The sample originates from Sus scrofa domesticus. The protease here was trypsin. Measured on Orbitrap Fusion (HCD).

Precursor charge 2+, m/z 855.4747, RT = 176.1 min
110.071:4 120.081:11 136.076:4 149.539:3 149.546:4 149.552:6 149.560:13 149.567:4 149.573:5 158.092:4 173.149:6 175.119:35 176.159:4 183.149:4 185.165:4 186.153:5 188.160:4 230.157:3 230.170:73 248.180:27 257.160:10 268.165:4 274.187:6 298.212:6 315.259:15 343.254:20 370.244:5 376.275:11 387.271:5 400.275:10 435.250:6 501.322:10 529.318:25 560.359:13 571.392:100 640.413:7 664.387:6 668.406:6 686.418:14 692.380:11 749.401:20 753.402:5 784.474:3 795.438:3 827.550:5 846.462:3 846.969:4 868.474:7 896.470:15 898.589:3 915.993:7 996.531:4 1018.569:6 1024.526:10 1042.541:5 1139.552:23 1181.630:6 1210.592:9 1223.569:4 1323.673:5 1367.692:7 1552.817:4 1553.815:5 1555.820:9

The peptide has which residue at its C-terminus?
R, arginine.

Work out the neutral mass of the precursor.
The neutral mass is 1708.935 Da, from (m/z − 1.00728) × 2.

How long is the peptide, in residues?
It contains 13 residues.

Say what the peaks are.
175.119 y1 +R, 274.187 y2 +V, 387.271 y3 +I, 571.392 y5 +AL, 686.418 y6 +N(+0.98), 1018.569 y9 +GFQ, 1181.630 y10 +Y, 1367.692 y12 +GE, 343.254 b1 +(+229.16)-L, 400.275 b2 +G, 529.318 b3 +E, 692.380 b4 +Y, 749.401 b5 +G, 896.470 b6 +F, 1024.526 b7 +Q, 1139.552 b8 +N(+0.98), 1210.592 b9 +A, 1323.673 b10 +L, 158.092 y1-NH3, 257.160 y2-NH3, 370.244 y3-NH3, 315.259 a1, 501.322 a3, 664.387 a4, 868.474 a6, 996.531 a7, 846.462 parent-H2O++, 298.212 internal ALI, 120.081 Imm-F, 136.076 Imm-Y, 230.170 tag ion, 846.969 parent-H2O++ M+1

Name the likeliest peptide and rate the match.
(+229.16)-LGEYGFQN(+0.98)ALIVR
Assignment confidence: 99%

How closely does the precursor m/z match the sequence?
The error is -0.2 ppm, given a calculated m/z of 855.4748.

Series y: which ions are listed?
y1, y2, y3, y5, y6, y9, y10 and y12.

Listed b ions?
b1, b2, b3, b4, b5, b6, b7, b8, b9 and b10.